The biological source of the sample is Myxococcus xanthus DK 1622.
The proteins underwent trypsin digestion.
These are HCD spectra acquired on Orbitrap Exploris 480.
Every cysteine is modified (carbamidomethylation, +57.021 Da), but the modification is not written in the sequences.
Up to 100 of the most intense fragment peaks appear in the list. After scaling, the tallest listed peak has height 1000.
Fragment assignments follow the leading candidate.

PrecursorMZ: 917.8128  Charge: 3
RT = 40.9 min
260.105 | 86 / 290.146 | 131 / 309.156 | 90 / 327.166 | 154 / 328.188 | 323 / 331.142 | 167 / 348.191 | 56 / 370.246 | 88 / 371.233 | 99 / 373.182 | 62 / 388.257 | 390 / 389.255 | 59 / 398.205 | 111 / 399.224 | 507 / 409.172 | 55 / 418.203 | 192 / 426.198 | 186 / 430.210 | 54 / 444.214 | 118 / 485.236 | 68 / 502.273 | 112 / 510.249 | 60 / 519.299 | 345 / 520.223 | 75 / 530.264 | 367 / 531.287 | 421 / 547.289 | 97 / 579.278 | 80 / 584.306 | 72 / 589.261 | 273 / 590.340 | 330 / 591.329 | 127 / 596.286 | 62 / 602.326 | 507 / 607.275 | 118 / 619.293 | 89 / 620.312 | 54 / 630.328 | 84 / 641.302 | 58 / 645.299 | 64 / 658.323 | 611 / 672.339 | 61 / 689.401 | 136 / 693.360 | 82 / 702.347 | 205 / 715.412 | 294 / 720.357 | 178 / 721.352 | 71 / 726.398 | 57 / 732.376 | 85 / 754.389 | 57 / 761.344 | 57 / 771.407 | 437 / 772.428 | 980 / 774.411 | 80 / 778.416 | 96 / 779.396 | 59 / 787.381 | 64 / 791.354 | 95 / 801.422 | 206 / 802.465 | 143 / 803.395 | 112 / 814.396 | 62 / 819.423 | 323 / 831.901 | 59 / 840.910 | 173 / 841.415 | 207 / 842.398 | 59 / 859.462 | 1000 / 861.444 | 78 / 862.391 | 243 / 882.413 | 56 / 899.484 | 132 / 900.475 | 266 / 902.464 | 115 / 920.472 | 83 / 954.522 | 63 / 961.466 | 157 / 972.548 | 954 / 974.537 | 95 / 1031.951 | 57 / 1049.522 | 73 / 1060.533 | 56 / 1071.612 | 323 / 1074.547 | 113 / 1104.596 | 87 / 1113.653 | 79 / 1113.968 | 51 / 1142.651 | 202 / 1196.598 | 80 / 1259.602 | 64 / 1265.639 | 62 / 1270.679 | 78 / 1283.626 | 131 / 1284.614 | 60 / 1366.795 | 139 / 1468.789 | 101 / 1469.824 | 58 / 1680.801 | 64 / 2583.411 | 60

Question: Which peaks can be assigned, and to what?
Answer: 290.146 is y(2); 418.203 is y(3); 531.287 is y(4); 602.326 is y(5); 715.412 is y(6); 772.428 is y(7); 859.462 is y(8); 972.548 is y(9); 1071.612 is y(10); 1142.651 is y(11); 1468.789 is y(14); 778.416 is y(15)++; 444.214 is b(5); 607.275 is b(6); 720.357 is b(7); 819.423 is b(8); 920.472 is b(9); 1196.598 is b(11); 1283.626 is b(12); 1680.801 is b(16); 584.306 is y(5)-H2O; 954.522 is y(9)-H2O; 726.398 is y(14)-NH3++; 426.198 is b(5)-H2O; 589.261 is b(6)-H2O; 702.347 is b(7)-H2O; 801.422 is b(8)-H2O; 902.464 is b(9)-H2O; 1049.522 is b(10)-H2O; 579.278 is a(6); 309.156 is int. PTQ-H2O; 327.166 is int. PTQ; 348.191 is int. AYL; 398.205 is int. PTQA

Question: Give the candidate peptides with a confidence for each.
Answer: SIGDAYLVTFESPTQAVLSGIAIQDR [99%]

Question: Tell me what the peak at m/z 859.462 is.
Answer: Identity of m/z 859.462: y(8) - the last 8 residues (SGIAIQDR), charge 1+.

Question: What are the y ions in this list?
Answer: y2, y3, y4, y5, y6, y7, y8, y9, y10, y11, y14 and y15.

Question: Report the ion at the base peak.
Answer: The ion at m/z 859.462 is y(8), corresponding to the last 8 residues (SGIAIQDR), charge 1+.